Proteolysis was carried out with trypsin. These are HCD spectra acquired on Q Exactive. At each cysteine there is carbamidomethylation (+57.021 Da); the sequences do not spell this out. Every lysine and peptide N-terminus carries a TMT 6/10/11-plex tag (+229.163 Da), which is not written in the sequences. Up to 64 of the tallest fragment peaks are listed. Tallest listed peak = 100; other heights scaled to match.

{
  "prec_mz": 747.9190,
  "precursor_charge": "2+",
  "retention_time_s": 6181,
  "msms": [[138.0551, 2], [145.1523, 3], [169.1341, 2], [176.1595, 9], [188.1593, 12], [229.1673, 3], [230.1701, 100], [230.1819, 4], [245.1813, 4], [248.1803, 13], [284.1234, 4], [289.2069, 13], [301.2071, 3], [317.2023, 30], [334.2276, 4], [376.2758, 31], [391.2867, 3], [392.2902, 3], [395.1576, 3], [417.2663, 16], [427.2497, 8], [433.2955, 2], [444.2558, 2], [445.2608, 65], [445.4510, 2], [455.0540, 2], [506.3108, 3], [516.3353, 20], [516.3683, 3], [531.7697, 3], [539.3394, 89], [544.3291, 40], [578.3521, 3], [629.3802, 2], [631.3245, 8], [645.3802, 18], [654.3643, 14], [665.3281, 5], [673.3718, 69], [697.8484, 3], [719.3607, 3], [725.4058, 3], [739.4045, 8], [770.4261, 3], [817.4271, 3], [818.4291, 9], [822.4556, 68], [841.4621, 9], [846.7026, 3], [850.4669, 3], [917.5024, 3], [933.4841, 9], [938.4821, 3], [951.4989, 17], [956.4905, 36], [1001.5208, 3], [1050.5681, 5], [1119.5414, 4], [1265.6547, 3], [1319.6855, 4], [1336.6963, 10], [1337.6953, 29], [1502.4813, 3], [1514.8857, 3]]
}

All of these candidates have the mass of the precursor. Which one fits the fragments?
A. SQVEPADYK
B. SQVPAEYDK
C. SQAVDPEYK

Answer: A
The b and y ion matches total 14 for A, 9 for B and 7 for C.

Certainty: highly likely
Annotated peaks: whole tag 230.1701, int PAD 284.1234, a1 289.2069, b1 317.2023, y1 376.2758, a2 417.2663, b2-H2O 427.2497, b2 445.2608, a3 516.3353, y2 539.3394, b3 544.3291, a4 645.3802, y3 654.3643, b4 673.3718, y4 725.4058, parent-NH3++ 739.4045, b5 770.4261, y5 822.4556, b6 841.4621, y6-H2O 933.4841, b7-H2O 938.4821, y6 951.4989, b7 956.4905, y7 1050.5681